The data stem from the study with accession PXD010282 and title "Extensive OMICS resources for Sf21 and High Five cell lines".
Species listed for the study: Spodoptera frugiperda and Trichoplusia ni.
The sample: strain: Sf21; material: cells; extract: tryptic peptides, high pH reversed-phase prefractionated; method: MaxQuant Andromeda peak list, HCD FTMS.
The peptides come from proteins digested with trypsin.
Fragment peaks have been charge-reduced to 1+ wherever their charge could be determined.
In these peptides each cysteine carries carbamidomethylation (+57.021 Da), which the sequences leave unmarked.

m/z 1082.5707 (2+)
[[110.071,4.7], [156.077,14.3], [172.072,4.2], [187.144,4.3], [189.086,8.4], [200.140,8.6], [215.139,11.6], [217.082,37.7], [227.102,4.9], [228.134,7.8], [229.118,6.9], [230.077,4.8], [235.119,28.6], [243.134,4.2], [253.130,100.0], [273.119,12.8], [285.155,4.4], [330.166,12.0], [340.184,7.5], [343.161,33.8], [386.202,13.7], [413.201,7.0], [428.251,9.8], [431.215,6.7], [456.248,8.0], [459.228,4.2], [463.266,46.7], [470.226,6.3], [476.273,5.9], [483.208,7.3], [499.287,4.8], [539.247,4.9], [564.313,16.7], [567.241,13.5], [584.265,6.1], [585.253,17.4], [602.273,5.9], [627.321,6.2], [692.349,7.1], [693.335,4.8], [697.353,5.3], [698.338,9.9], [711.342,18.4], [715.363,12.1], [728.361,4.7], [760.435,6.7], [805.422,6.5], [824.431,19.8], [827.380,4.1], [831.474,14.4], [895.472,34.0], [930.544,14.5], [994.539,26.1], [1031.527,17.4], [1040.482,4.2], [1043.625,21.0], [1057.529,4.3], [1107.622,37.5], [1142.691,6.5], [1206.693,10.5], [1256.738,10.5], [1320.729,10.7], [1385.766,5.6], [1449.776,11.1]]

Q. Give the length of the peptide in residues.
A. 20 residues long.

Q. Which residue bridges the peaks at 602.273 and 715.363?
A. They sit 113.090 apart, and that matches leucine or isoleucine (L/I) (residue mass 113.084).

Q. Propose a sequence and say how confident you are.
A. SELTGNLENVIVALM[Oxidation]TPLPH
Reliability: 99%
Lower-ranked matches: none found

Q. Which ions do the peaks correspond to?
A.
m/z 156.077: y1+
m/z 253.130: y2+
m/z 463.266: y4+
m/z 564.313: y5+
m/z 824.431: y7+
m/z 895.472: y8+
m/z 994.539: y9+
m/z 1107.622: y10+
m/z 1206.693: y11+
m/z 1320.729: y12+
m/z 1449.776: y13+
m/z 217.082: b2+
m/z 330.166: b3+
m/z 431.215: b4+
m/z 602.273: b6+
m/z 715.363: b7+
m/z 235.119: y2-H2O+
m/z 693.335: y6-H2O+
m/z 760.435: y7-CH4SO+
m/z 831.474: y8-CH4SO+
m/z 930.544: y9-CH4SO+
m/z 1043.625: y10-CH4SO+
m/z 1142.691: y11-CH4SO+
m/z 1256.738: y12-CH4SO+
m/z 413.201: b4-H2O+
m/z 470.226: b5-H2O+
m/z 584.265: b6-H2O+
m/z 585.253: b6-NH3+
m/z 697.353: b7-H2O+
m/z 698.338: b7-NH3+
m/z 827.380: b8-NH3+
m/z 1040.482: b10-NH3+
m/z 189.086: a2+
m/z 172.072: int. GN
m/z 187.144: int. LT-CO
m/z 200.140: int. NL-CO
m/z 215.139: int. LT
m/z 228.134: int. NL
m/z 243.134: int. EL
m/z 273.119: int. TGN
m/z 285.155: int. GNL
m/z 343.161: int. ENV
m/z 386.202: int. LTGN
m/z 456.248: int. LENV
m/z 459.228: int. LM[Oxidation]TP
m/z 110.071: H immonium

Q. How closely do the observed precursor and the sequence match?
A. The m/z should be 1082.5696 in theory, so the error is +1.1 ppm.

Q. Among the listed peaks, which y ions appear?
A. y1, y2, y4, y5, y7, y8, y9, y10, y11, y12 and y13.

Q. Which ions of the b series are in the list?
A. b2, b3, b4, b6 and b7.

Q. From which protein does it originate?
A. Annexin (LOC118278138, A0A9R0DZT6, Spodoptera frugiperda), residues 77 to 96.